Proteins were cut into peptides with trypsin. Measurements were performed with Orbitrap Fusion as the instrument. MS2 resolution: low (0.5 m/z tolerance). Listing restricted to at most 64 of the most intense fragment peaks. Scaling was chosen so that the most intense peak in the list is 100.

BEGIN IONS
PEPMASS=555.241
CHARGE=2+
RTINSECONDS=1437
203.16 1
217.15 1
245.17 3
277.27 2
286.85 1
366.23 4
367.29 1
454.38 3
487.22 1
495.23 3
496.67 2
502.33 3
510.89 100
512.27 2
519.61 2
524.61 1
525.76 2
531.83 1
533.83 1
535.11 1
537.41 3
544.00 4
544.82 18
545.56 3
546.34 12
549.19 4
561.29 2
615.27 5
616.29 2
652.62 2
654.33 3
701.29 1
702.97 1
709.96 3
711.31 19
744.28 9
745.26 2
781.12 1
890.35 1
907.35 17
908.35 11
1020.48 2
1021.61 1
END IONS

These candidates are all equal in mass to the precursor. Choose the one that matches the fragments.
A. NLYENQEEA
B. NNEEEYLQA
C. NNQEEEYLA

Chosen: C (NNQEEEYLA). b and y ion matches: 1 for A, 3 for B and 7 for C.

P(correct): 0.99
Labelled peaks: y2 = 203.16 | y3 = 366.23 | y4 = 495.23 | b5 = 615.27 | b6 = 744.28 | b7 = 907.35 | prec-H2O^2 = 546.34 | y3+i = 367.29 | b5+i = 616.29 | b6+i = 745.26 | b7+i = 908.35